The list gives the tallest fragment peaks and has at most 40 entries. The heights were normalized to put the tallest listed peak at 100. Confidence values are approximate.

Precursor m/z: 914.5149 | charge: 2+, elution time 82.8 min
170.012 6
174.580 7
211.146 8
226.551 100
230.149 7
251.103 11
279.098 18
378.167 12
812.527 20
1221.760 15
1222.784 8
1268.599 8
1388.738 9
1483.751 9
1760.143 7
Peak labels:
812.527	y7
1221.760	y11
279.098	b2 +DY
378.167	b3 +V
230.149	y2-H2O
251.103	a2
ID: DYVAASPLAQPQLILTK - 80%; or DYVAASPLAQPQLLLTK - 10%
These differ only by I and L, which have the same mass.

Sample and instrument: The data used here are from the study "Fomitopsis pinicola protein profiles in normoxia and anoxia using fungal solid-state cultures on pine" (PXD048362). Origin (species): Fomitopsis pinicola. Digestion: trypsin. The mass spectrometer was Orbitrap Exploris 480.